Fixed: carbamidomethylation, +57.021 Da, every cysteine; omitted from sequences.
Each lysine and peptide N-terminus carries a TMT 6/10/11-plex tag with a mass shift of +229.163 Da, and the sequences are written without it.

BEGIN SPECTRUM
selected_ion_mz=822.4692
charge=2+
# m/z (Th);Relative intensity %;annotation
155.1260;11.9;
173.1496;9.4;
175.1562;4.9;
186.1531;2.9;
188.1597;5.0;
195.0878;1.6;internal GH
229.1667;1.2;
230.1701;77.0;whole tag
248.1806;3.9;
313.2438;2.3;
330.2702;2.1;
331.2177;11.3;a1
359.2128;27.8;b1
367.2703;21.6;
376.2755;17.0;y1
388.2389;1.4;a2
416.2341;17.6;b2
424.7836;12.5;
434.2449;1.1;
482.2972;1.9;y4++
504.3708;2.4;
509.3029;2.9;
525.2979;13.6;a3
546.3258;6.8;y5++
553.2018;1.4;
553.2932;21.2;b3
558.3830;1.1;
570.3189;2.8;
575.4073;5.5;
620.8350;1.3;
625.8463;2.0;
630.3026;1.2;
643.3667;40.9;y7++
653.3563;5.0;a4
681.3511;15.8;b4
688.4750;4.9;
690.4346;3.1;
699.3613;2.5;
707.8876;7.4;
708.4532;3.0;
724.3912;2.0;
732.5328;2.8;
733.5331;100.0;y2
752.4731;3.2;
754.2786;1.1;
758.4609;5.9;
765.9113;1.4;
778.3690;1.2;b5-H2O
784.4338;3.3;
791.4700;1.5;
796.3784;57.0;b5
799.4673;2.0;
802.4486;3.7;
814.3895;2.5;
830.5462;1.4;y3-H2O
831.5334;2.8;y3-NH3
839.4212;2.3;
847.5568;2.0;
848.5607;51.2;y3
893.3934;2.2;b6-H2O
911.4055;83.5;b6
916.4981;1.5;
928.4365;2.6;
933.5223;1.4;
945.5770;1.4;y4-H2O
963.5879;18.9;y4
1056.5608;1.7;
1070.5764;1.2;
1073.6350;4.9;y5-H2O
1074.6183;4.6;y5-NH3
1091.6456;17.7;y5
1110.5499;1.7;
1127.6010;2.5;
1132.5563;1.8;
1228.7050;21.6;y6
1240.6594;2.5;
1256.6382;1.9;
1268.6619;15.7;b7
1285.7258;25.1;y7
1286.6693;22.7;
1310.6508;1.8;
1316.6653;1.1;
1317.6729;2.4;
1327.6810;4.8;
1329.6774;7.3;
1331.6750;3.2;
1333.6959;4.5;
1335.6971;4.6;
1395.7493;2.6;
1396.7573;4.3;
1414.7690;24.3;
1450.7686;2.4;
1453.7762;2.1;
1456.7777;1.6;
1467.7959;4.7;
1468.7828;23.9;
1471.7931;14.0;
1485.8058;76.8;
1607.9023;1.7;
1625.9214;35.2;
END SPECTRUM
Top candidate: EGHQDDKK (near certain, 99%)
PTMs: only the fixed ones
Formula: C62[13C]12H121N16[15N]3O22
Matched intensity: 61%
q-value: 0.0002
Observed mass: 1642.924 Da

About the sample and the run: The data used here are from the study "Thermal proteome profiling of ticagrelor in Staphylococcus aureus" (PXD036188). Species of origin: Staphylococcus aureus. Experimental condition: tmt mix: ticagrelor doses and temperatures (2D thermal proteome profiling). The proteins underwent trypsin digestion. Spectra from Q Exactive.